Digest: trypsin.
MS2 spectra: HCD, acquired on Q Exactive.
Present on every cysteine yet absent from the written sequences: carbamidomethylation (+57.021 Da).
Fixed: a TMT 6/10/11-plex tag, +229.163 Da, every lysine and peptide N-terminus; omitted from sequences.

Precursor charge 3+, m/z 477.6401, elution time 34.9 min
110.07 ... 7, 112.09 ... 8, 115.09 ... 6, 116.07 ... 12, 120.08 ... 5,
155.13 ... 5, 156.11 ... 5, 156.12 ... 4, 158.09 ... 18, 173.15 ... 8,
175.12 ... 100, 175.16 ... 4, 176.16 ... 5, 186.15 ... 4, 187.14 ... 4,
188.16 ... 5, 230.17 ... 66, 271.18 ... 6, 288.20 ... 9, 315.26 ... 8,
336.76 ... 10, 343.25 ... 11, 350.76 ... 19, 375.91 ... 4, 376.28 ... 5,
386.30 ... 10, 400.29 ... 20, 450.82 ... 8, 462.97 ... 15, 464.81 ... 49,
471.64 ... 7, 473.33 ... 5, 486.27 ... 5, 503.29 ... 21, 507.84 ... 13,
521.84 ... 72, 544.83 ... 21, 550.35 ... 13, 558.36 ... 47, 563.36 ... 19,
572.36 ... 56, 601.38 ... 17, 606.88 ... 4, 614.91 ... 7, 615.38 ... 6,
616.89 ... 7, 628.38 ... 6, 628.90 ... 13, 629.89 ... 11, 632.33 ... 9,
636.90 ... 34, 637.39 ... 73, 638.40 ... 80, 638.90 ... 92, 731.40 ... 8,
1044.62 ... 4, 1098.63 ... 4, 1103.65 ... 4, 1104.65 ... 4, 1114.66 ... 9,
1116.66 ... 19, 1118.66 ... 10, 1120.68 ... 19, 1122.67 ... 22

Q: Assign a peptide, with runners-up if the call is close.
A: LKVENTIR, near certain

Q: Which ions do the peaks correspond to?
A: 112.09 immonium R-NH3, 158.09 y1-NH3, 175.12 y1, 230.17 intact tag, 271.18 y2-NH3, 288.20 y2, 315.26 a1, 343.25 b1, 350.76 b2++, 400.29 b3++, 464.81 b4++, 471.64 prec-H2O+++, 486.27 y4-NH3, 503.29 y4, 521.84 b5++, 544.83 y7++, 563.36 b6-H2O++, 572.36 b6++, 628.90 b7++, 632.33 y5, 731.40 y6